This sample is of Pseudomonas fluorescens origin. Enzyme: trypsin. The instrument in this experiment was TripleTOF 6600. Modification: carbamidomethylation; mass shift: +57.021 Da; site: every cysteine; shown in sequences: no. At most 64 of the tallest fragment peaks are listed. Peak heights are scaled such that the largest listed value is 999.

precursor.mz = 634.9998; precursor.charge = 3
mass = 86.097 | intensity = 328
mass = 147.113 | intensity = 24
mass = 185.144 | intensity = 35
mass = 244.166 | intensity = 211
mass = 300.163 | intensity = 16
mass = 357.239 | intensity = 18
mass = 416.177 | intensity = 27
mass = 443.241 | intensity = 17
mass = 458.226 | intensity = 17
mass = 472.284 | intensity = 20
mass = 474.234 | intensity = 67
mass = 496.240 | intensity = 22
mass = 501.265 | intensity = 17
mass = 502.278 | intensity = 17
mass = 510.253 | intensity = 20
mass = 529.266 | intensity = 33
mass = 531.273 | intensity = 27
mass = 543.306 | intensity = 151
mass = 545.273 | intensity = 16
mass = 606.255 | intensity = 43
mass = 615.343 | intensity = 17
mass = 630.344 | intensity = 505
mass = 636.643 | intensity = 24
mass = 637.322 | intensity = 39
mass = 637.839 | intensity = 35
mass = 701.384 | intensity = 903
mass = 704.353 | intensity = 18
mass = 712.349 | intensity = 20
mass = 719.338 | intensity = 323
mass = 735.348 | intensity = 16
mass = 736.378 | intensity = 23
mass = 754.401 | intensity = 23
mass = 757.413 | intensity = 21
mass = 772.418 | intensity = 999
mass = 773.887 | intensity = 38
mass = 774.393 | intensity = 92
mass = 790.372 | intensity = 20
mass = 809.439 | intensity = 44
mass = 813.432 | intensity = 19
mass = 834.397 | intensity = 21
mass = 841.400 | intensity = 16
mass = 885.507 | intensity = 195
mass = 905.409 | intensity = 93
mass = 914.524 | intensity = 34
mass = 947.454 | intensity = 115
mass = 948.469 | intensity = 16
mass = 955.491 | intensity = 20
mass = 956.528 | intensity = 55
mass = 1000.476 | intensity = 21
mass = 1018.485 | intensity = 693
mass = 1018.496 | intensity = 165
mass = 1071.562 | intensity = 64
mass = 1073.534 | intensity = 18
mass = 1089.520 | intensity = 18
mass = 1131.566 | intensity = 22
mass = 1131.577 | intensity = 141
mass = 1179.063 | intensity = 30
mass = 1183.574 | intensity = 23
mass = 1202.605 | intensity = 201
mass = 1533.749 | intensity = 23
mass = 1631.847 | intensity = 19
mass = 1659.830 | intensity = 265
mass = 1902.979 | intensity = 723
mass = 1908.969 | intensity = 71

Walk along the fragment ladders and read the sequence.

Neutral precursor mass: 1901.978 Da, from m/z 634.9998 at charge 3+.

y ions in order from the C-terminus, measured from water plus a proton (19.018):
y1 147.113: +128.095 = K
y2 244.166: +97.053 = P
y4 472.284: +228.118 = a gap that could be D + L/I, or E + V
y5 543.306: +71.022 = A
y6 630.344: +87.038 = S
y7 701.384: +71.040 = A
y8 772.418: +71.034 = A
y9 885.507: +113.089 = L/I
y10 956.528: +71.021 = A
y11 1071.562: +115.034 = D
MH+ exceeds the last y ion by 831.42, corresponding to a gap (residues unknown)

Starting from a proton (1.007), the b series reads from the N-terminus:
b ion 606.255: +605.248 = a gap (residues unknown)
b ion 719.338: +113.083 = L/I
b ion 947.454: +228.116 = a gap that could be D + L/I, or E + V
b ion 1018.485: +71.031 = A
b ion 1131.577: +113.092 = L/I
b ion 1202.605: +71.028 = A
b ion 1659.830: +457.225 = a gap (residues unknown)
Remainder from the last b ion to MH+ minus water: 225.14 = a gap that could be K + P

Given the precursor mass, the b ion at 719.338 and the y ion at 1071.562 break bonds that are 113.09 apart: L/I

These singly charged ions give only part of the sequence: {605.248}LLDALAASA{228.118}PK. Any L could be I.

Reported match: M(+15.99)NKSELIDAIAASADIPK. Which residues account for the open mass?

M(+15.99)NKSE weighs 605.248, for the gap of 605.248.
DI weighs 228.111, for the gap of 228.118.
Calculated mass 1901.977 Da; observed 1901.978 Da.

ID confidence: high
Peak labels:
86.097	imm L/I
147.113	y1
244.166	y2
472.284	y4
474.234	b8²⁺
543.306	y5
606.255	b5
630.344	y6
637.322	b12²⁺
701.384	y7
719.338	b6
754.401	y8-H2O
757.413	y15²⁺
772.418	y8
773.887	b15²⁺
885.507	y9
947.454	b8
956.528	y10
1000.476	b9-H2O
1018.485	b9
1071.562	y11
1131.577	b10
1202.605	b11
1659.830	b16
1902.979	parent